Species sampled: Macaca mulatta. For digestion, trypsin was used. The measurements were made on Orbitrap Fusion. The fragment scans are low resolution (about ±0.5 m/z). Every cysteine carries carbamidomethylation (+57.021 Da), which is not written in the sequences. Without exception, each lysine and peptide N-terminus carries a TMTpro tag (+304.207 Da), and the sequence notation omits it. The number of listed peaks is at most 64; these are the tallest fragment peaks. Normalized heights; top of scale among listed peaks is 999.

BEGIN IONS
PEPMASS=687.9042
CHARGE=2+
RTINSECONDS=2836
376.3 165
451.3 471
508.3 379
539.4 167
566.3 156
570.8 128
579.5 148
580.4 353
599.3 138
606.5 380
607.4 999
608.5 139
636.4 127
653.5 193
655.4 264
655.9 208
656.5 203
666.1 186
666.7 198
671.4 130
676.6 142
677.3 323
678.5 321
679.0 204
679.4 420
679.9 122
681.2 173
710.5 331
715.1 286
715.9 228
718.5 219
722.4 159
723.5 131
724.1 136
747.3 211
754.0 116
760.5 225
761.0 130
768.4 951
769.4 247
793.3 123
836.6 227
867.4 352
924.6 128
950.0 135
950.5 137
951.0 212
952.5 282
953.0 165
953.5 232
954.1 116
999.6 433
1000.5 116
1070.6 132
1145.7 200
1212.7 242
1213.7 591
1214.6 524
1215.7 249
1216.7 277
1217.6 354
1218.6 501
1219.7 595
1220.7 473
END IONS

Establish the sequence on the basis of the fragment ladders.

The precursor's neutral mass is 1373.794 Da, given m/z 687.9042 and charge 2+.

y ladder, read from the C-terminal end, beginning with water plus a proton (19.018):
y1 451.3: +432.3 = K(+304.21)
y2 508.3: +57.0 = G
y3 607.4: +99.1 = V
y4 722.4: +115.0 = D
y5 836.6: +114.2 = N
y6 999.6: +163.0 = Y
From the last y ion up to MH+: 375.2 = A with the terminal +304.21

b ions in order from the N-terminus, measured from a proton (1.007):
b1 376.3: +375.3 = A with the terminal +304.21
b2 539.4: +163.1 = Y
b3 653.5: +114.1 = N
b4 768.4: +114.9 = D
b5 867.4: +99.0 = V
b6 924.6: +57.2 = G
Remainder from the last b ion to MH+ minus water: 432.2 = K(+304.21)

Assigned peptide AYNDVGK, theoretical mass 1373.780 Da.

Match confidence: very likely
Explained peaks: 451.3 (y1), 508.3 (y2), 607.4 (y3), 722.4 (y4), 836.6 (y5), 999.6 (y6), 376.3 (b1), 539.4 (b2), 653.5 (b3), 768.4 (b4), 867.4 (b5), 924.6 (b6), 636.4 (b3-NH3), 679.4 (precursor-H2O²⁺), 608.5 (y3 13C), 769.4 (b4 13C), 1000.5 (y6 13C)